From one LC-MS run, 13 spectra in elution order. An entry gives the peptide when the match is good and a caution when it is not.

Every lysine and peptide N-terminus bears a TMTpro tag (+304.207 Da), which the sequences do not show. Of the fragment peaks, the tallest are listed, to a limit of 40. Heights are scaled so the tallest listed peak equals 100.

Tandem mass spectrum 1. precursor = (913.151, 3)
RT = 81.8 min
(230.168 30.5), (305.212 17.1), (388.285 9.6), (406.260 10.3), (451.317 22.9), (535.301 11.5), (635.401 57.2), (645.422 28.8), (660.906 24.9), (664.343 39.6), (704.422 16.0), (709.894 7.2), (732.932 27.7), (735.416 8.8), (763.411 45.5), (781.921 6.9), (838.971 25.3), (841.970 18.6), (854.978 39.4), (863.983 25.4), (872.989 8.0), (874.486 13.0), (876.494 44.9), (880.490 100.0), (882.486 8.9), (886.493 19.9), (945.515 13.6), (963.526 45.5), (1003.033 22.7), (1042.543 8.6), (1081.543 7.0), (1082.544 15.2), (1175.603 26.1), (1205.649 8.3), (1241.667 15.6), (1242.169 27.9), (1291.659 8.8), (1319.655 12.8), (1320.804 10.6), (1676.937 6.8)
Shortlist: {"TEEVLSPDGSPSKS[+79.9663]PSK": 0.95}
Modified residues: phosphorylation on S14
Bond coverage: 10 of 16
Fragment matches:
ion	m/z
whole tag	305.212
b1	406.260
y1	451.317
b2	535.301
y3	635.401
y7-H3PO4^2	660.906
b3	664.343
y4-H3PO4	704.422
y7^2	709.894
y9-H3PO4^2	732.932
a4	735.416
b4	763.411
y9^2	781.921
y11-H3PO4^2	838.971
b5	876.494
parent-H3PO4^3	880.490
y12-H3PO4^2	882.486
b6-H2O	945.515
b6	963.526
b14-H3PO4^2	1003.033
b8	1175.603
a10	1291.659
b10	1319.655
y7-H3PO4	1320.804
y11-H3PO4	1676.937

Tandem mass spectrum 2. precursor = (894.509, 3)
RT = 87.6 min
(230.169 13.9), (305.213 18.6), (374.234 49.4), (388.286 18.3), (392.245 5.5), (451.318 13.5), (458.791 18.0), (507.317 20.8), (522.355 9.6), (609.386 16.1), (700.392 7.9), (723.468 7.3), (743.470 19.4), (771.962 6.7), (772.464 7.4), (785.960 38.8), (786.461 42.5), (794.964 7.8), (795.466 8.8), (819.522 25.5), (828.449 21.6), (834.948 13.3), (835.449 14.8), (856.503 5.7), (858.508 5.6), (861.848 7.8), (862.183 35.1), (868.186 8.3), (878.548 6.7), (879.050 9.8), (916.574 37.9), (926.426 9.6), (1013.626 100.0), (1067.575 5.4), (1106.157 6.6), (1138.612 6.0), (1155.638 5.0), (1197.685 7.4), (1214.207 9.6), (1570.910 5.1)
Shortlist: {"S[+79.9663]PTGAQPAAAKPPPLSAK": 0.80, "SPT[+79.9663]GAQPAAAKPPPLSAK": 0.15}
Localization is not certain.
Fragment matches, assuming the first:
ion	m/z
whole tag	305.213
y1	451.318
y6^2	458.791
y7^2	507.317
y2	522.355
y3	609.386
b5-H3PO4	700.392
y8^2	723.468
int. PAAAK	743.470
b11-H3PO4^2	785.960
b11-H3PO4^2 iso1	786.461
y5	819.522
b6-H3PO4	828.449
b11^2	834.948
b11^2 iso1	835.449
parent-H3PO4^3	861.848
y12^2	878.548
y12^2 iso1	879.050
y6	916.574
b6	926.426
y7	1013.626
b9-H3PO4	1067.575
b10-H3PO4	1138.612
b11-H3PO4	1570.910

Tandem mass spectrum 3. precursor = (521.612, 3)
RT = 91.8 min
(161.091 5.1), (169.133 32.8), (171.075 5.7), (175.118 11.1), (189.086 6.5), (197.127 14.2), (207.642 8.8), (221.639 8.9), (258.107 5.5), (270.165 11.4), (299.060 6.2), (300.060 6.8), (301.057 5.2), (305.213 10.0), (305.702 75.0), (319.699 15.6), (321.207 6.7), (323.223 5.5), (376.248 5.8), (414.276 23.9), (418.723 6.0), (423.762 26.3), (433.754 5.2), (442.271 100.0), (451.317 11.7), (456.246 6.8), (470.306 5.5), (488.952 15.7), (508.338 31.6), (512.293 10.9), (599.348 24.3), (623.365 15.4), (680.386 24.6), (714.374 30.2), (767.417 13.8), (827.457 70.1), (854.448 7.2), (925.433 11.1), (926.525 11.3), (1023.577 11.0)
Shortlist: {"HPVLDES[+79.9663]LIR": 0.95}
Modified residues: phosphorylation on S7
Bond coverage: 5 of 9
Fragment matches:
ion	m/z
int. PV-CO	169.133
y1	175.118
int. PV	197.127
b1^2	221.639
b2^2	270.165
whole tag	305.213
b3^2	319.699
a1	414.276
b5^2	433.754
b1	442.271
y4-H3PO4	470.306
parent-H3PO4^3	488.952
y9-H3PO4^2	512.293
y5-H3PO4	599.348
y6-H3PO4	714.374
y7-H3PO4	827.457
y7	925.433
y8-H3PO4	926.525
y9-H3PO4	1023.577

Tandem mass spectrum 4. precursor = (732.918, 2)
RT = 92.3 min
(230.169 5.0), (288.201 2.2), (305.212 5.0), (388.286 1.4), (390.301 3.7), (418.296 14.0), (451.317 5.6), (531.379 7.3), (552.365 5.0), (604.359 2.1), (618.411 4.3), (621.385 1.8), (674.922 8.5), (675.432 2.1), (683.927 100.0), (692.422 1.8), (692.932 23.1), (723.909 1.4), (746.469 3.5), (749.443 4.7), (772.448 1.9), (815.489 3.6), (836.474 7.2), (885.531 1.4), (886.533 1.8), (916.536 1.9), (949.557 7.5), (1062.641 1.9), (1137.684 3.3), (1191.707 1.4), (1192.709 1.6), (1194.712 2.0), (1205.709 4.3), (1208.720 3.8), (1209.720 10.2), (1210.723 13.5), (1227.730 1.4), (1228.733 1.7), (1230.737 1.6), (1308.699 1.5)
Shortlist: {"LLSGAS[+79.9663]TK": 0.98}
Modified residues: phosphorylation on S6
Bond coverage: 7 of 7
Fragment matches:
ion	m/z
whole tag	305.212
a1	390.301
b1	418.296
y1	451.317
b2	531.379
y2	552.365
b3	618.411
y3-H3PO4	621.385
b4	675.432
parent-H3PO4^2	683.927
y4-H3PO4	692.422
parent-H2O^2	723.909
b5	746.469
y5-H3PO4	749.443
b6-H3PO4	815.489
y6-H3PO4	836.474
b7-H3PO4	916.536
y7-H3PO4	949.557

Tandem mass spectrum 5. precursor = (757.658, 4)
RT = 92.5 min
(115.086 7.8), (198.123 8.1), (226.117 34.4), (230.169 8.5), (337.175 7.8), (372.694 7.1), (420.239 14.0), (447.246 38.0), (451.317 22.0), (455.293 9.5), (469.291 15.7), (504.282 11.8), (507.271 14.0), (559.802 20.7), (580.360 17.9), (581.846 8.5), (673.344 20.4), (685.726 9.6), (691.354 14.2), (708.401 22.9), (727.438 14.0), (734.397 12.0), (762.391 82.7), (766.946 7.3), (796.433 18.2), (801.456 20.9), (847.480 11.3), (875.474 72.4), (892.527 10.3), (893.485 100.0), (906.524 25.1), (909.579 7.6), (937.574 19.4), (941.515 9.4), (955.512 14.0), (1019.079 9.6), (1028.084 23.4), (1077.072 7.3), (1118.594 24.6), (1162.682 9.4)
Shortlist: {"DSPSAIPAGKS[+79.9663]PLPQPSEEK": 0.98}
Modified residues: phosphorylation on S11
Bond coverage: 11 of 19
Fragment matches:
ion	m/z
int. PQ-CO	198.123
int. PQ	226.117
b1	420.239
y5^2	447.246
y1	451.317
b2	507.271
y7^2	559.802
y2	580.360
b4-H2O	673.344
b4	691.354
a5	734.397
b5	762.391
b10^2	766.946
y4	796.433
b11-H3PO4^2	801.456
a6	847.480
b6	875.474
y5	893.485
b13-H3PO4^2	906.524
b13^2	955.512
b15-H3PO4^2	1019.079
y14-H3PO4^2	1028.084
y14^2	1077.072
y7	1118.594

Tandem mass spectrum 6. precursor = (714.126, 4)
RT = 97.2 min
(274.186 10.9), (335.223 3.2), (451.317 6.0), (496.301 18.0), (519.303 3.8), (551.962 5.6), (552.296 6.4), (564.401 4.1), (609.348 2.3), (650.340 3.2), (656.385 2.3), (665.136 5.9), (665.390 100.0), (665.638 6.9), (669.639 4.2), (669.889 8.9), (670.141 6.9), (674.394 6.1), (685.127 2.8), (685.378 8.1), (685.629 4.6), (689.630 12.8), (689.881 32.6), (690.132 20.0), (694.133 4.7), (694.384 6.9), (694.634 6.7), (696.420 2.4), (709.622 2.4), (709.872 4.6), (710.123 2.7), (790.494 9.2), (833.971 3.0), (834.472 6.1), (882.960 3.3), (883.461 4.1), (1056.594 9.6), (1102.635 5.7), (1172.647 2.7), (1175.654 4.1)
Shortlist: {"RPGPPLS[+79.9663]PEIRS[+79.9663]PAGSPELK": 0.75, "RPGPPLS[+79.9663]PEIRSPAGS[+79.9663]PELK": 0.15}
Localization is not certain.
Fragment matches, assuming the first:
ion	m/z
y1	451.317
b7-H3PO4^2	496.301
y2	564.401
b9-H3PO4^2	609.348
parent-H3PO4^4	689.630
parent-H3PO4^4 iso1	689.881
parent-H3PO4^4 iso2	690.132
parent-H2O^4	709.622
parent-NH3^4	709.872
parent-NH3^4 iso1	710.123
y4	790.494
y13-H3PO4^2	833.971
y13^2	882.960
y13^2 iso1	883.461
y8	1102.635

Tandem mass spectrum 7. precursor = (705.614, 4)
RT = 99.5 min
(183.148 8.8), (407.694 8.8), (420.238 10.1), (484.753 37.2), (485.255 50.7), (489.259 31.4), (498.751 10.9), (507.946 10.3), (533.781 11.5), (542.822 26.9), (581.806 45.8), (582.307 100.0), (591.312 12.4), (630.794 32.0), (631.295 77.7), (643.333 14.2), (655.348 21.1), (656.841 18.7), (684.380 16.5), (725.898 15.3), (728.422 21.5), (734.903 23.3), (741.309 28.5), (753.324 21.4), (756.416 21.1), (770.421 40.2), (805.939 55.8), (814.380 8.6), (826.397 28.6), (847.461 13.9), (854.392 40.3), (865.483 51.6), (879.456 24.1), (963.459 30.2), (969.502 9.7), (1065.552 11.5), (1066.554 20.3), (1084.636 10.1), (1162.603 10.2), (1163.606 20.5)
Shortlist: {"DRAPVLQPGETAAM[+15.9949]VPLPQSS[+79.9663]VR": 0.45, "DRAPVLQPGETAAM[+15.9949]VPLPQS[+79.9663]SVR": 0.40}
Localization is not certain.
Fragment matches, assuming the first:
ion	m/z
b1	420.238
b7^2	542.822
y6-H3PO4	655.348
b10^2	684.380
b11-H2O^2	725.898
b11^2	734.903
y6	753.324
b12^2	770.421
b13^2	805.939
y8-H3PO4	865.483
b14^2	879.456
y8	963.459
b7	1084.636

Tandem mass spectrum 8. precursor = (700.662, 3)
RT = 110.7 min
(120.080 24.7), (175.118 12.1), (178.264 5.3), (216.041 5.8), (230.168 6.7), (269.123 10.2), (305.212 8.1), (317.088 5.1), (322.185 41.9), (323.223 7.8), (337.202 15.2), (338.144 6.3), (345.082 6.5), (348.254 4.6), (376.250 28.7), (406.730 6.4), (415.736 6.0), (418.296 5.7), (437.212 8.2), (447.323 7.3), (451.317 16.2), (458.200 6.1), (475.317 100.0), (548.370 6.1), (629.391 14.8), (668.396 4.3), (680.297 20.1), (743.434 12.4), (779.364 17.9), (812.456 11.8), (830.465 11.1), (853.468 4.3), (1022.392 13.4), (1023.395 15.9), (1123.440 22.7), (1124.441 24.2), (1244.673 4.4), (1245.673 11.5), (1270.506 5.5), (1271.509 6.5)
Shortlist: {"AVPGNSFTY[+79.9663]VNEDFR": 0.98}
Modified residues: phosphorylation on Y9
Bond coverage: 12 of 14
Fragment matches:
ion	m/z
immonium F	120.080
y1	175.118
immonium Y(ph)	216.041
int. PGN	269.123
whole tag	305.212
int. TY[+79.9663]-CO	317.088
y2	322.185
int. TY[+79.9663]	345.082
a1	348.254
b1	376.250
y3	437.212
a2	447.323
b2	475.317
b4	629.391
y5	680.297
b5	743.434
y6	779.364
b6-H2O	812.456
b6	830.465
y7	1022.392
y7 iso1	1023.395
y8	1123.440
y8 iso1	1124.441
y9	1270.506
y9 iso1	1271.509

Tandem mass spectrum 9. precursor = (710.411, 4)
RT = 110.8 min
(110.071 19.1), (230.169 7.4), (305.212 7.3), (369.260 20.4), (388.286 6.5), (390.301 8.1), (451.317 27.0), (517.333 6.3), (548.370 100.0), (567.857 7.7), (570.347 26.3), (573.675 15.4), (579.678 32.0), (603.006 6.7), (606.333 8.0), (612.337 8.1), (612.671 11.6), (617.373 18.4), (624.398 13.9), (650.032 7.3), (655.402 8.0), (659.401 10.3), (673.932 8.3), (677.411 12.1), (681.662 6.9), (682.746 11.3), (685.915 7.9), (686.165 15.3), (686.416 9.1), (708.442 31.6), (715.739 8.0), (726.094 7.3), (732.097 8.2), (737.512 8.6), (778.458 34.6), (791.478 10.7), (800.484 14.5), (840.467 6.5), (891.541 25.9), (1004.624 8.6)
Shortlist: {"KPAQTLVS[+79.9663]PSHLLTEPK": 0.95, "KPAQTLVSPS[+79.9663]HLLTEPK": 0.05}
Localization is not certain.
Modified residues: phosphorylation on S8
Bond coverage: 11 of 16
Fragment matches, assuming the first:
ion	m/z
immonium H	110.071
whole tag	305.212
b1^2	369.260
y1	451.317
b4^2	517.333
y2	548.370
b5^2	567.857
b11^3	612.337
b11^3 iso1	612.671
b6^2	624.398
b12^3	650.032
y3-H2O	659.401
b7^2	673.932
y3	677.411
parent-H3PO4^4	685.915
parent-H3PO4^4 iso1	686.165
parent-H3PO4^4 iso2	686.416
b8-H3PO4^2	708.442
b1	737.512
y4	778.458
b10-H3PO4^2	800.484
b10-H2O^2	840.467
y5	891.541
y6	1004.624

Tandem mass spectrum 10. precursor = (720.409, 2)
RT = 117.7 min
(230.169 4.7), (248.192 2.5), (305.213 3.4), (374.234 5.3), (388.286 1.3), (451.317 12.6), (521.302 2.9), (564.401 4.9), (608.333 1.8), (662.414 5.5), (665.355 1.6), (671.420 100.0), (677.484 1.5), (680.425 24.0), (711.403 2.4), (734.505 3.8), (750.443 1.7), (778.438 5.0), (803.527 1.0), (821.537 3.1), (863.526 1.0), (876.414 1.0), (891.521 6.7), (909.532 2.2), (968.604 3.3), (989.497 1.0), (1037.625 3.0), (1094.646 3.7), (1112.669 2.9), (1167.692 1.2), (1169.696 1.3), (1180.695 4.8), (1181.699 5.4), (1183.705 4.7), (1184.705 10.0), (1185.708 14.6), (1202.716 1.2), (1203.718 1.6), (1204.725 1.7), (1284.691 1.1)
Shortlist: {"S[+79.9663]FSGLIK": 0.99}
Modified residues: phosphorylation on S1
Bond coverage: 6 of 6
Fragment matches:
ion	m/z
whole tag	305.213
y1	451.317
b2-H3PO4	521.302
y2	564.401
b3-H3PO4	608.333
b4-H3PO4	665.355
parent-H3PO4^2	671.420
y3	677.484
parent-H2O^2	711.403
y4	734.505
b5-H3PO4	778.438
y5-H2O	803.527
y5	821.537
b5	876.414
b6-H3PO4	891.521
y6	968.604
b6	989.497

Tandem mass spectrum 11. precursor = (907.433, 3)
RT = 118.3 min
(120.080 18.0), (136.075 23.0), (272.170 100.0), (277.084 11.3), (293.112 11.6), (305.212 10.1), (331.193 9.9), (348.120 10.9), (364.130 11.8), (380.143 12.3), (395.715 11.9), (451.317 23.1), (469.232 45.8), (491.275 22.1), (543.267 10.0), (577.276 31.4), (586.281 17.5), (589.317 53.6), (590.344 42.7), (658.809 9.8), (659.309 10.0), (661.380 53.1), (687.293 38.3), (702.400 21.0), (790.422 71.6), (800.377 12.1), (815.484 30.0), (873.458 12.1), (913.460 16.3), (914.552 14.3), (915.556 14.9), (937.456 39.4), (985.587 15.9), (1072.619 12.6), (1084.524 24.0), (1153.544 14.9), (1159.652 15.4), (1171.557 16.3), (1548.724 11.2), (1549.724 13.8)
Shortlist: {"GEVAEM[+15.9949]FSYESSAVILPHT[+79.9663]PR": 0.95}
Modified residues: oxidation on M6 and phosphorylation on T19
Bond coverage: 11 of 20
Fragment matches:
ion	m/z
immonium F	120.080
immonium Y	136.075
y2	272.170
int. EM[+15.9949]	277.084
int. YE	293.112
whole tag	305.212
int. AEM[+15.9949]	348.120
int. SYE	380.143
b2	491.275
y5-H3PO4	589.317
b3	590.344
b4	661.380
y5	687.293
y6-H3PO4	702.400
b5	790.422
y6	800.377
y7-H3PO4	815.484
b6-CH4SO	873.458
y7	913.460
y8-H3PO4	914.552
y8-H3PO4 iso1	915.556
b6	937.456
y9-H3PO4	985.587
y10-H3PO4	1072.619
b7	1084.524
b8-H2O	1153.544
y11-H3PO4	1159.652
b8	1171.557
y13	1549.724

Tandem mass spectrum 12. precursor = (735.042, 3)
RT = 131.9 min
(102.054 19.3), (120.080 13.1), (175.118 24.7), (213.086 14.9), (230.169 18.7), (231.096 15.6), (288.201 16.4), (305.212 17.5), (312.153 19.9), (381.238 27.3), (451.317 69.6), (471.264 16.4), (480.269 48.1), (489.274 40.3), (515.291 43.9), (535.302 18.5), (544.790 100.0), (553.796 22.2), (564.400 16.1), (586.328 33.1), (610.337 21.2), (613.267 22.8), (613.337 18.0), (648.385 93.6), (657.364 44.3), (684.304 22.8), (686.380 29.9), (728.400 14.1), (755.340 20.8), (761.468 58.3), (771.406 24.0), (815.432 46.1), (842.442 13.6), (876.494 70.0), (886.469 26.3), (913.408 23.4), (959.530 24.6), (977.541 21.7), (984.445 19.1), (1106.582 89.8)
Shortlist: {"ETLLDTELASAAAGTS[+79.9663]LR": 0.85, "ETLLDTELASAAAGT[+79.9663]SLR": 0.10}
Localization is not certain.
Modified residues: phosphorylation on S16
Bond coverage: 13 of 17
Fragment matches, assuming the first:
ion	m/z
immonium E	102.054
y1	175.118
int. TE-H2O	213.086
int. TE	231.096
y2	288.201
whole tag	305.212
y5-H3PO4	515.291
b2	535.302
y6-H3PO4	586.328
y5	613.267
b3	648.385
y7-H3PO4	657.364
y6	684.304
y8-H3PO4	728.400
y7	755.340
b4	761.468
y9-H3PO4	815.432
b5	876.494
y10-H3PO4	886.469
y9	913.408
b6-H2O	959.530
b6	977.541
y10	984.445
b7	1106.582

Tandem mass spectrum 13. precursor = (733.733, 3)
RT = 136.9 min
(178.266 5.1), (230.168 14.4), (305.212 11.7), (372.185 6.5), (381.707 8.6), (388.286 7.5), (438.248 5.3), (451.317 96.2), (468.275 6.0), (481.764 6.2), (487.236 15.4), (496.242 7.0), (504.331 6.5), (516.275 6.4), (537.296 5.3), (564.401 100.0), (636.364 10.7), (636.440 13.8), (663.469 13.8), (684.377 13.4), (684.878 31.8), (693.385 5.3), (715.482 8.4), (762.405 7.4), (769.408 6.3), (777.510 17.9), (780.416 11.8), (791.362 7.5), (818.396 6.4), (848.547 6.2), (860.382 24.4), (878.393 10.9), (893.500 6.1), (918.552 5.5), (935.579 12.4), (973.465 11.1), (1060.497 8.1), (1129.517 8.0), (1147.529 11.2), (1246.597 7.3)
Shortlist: {"YS[+79.9663]VGSLSSVSANVLK": 0.99}
Modified residues: phosphorylation on S2
Bond coverage: 9 of 14
Fragment matches:
ion	m/z
whole tag	305.212
int. VSAN	372.185
y1	451.317
b1	468.275
b2-H3PO4	537.296
y2	564.401
b3-H3PO4	636.364
y3	663.469
b4-H3PO4	693.385
y4	777.510
b5-H3PO4	780.416
b4	791.362
y5	848.547
b5-H2O	860.382
b5	878.393
b6-H3PO4	893.500
y6-NH3	918.552
y6	935.579
b6-H2O	973.465
b7-H2O	1060.497
b8-H2O	1147.529
b9-H2O	1246.597

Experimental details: Conditions of this sample: fraction: 7. Protease for the digest: trypsin. The fragmentation method was HCD.